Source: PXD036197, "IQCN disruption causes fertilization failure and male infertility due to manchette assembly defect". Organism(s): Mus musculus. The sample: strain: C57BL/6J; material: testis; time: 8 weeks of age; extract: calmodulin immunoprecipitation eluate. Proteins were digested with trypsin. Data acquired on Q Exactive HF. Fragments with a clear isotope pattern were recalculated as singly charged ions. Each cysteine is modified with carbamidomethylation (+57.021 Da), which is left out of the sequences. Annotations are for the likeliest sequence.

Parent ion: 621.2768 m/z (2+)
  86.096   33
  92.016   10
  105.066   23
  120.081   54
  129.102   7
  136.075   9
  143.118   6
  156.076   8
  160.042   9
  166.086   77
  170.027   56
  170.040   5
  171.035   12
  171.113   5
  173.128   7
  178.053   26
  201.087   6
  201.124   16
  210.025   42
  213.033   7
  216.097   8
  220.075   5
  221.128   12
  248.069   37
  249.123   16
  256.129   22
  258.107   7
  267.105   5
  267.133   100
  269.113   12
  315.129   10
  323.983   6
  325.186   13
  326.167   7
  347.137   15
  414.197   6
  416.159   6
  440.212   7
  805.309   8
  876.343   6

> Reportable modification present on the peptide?
No, none.

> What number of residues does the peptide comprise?
The peptide has 12 residues.

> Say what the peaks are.
120.081	immonium F
143.118	int. AV-CO
166.086	y1
171.113	int. AV
173.128	int. VT-CO
201.087	int. EA
201.124	int. VT
216.097	int. SQ
220.075	a2
248.069	b2
249.123	y2-H2O
258.107	int. GEA
267.133	y2
315.129	int. GGEA
347.137	b3
416.159	b4-H2O
805.309	b8
876.343	b9

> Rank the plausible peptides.
SCVSQGGEAVTF
Estimated confidence: 0.99

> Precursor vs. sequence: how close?
The theoretical value, m/z 621.2770, yields a relative error of -0.3 ppm.

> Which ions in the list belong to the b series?
b2, b3, b8 and b9.

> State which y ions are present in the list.
y1 and y2.

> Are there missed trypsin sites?
There are none.